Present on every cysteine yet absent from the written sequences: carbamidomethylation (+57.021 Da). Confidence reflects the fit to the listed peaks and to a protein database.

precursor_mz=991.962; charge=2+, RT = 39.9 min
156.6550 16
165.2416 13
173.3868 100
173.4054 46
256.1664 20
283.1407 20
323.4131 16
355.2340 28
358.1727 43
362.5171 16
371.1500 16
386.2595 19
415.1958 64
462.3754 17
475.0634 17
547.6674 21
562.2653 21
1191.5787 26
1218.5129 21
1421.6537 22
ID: AALVLAQYEEDM[+15.9949]AFGPQN (prob. 90%)
Modified residues: oxidation on M12
Theoretical neutral mass: 1981.9091 Da
Bonds covered: 5 of 17
Source protein: LysM domain protein (FEAC_27610, A0A0D8FQV6)
Observed mass: 1981.909 Da
Stretches of unproven order: A1-L3, L5-A13, P16-N18
Peaks accounted for: 256.1664 = b3, 283.1407 = internal GPQ, 355.2340 = b4, 358.1727 = y3, 415.1958 = y4, 562.2653 = y5, 1421.6537 = b13

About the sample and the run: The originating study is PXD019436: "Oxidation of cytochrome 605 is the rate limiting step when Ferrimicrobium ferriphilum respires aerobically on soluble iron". This sample is of Ferrimicrobium acidiphilum DSM 19497 origin. Recorded for this sample: run type: fraction series; strain: DSM 19497; material: cells; fraction: basic reverse phase fraction 07. The protease here was trypsin. Precursors were fragmented using HCD; instrument: Orbitrap Fusion.